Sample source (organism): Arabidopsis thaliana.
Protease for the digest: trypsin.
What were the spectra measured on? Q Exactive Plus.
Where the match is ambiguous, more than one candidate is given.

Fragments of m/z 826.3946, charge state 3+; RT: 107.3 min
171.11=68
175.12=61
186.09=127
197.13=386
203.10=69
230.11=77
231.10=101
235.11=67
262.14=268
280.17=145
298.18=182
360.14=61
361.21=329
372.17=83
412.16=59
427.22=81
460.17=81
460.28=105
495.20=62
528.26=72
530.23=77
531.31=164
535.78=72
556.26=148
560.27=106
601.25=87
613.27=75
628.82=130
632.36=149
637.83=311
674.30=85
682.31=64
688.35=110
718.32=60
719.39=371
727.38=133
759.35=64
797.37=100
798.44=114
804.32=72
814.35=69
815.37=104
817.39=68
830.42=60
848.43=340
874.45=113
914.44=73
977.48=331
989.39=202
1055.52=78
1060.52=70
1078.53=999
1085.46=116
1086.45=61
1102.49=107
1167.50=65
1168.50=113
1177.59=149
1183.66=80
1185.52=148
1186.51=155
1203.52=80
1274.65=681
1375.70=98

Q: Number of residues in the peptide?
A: Its length is 23 residues.

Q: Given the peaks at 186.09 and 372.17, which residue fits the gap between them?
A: Subtraction gives 186.08, which matches the residue mass of tryptophan (W) (186.08).

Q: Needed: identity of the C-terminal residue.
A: Lysine, written K.

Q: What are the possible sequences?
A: ANWGTTQDDITPVTEESTAVVDK (99%)

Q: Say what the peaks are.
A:
* 171.11 = internal AV
* 186.09 = b2
* 197.13 = internal PV
* 203.10 = internal TT
* 230.11 = internal TQ
* 231.10 = internal TE
* 262.14 = y2
* 280.17 = internal TPV-H2O
* 298.18 = internal TPV
* 360.14 = internal TEE
* 361.21 = y3
* 372.17 = b3
* 412.16 = b4-NH3
* 460.17 = internal TQDD
* 460.28 = y4
* 530.23 = b5
* 531.31 = y5
* 556.26 = internal PVTEE
* 613.27 = b6-H2O
* 628.82 = y12-H2O++
* 632.36 = y6
* 637.83 = y12++
* 688.35 = y13++
* 719.39 = y7
* 759.35 = b7
* 830.42 = y8-H2O
* 848.43 = y8
* 977.48 = y9
* 989.39 = b9
* 1060.52 = y10-H2O
* 1078.53 = y10
* 1085.46 = b10-NH3
* 1102.49 = b10
* 1177.59 = y11
* 1185.52 = b11-H2O
* 1186.51 = b11-NH3
* 1203.52 = b11
* 1274.65 = y12
* 1375.70 = y13

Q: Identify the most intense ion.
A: The m/z 1078.53 peak is y10, meaning the last 10 residues (TEESTAVVDK), charge 1+.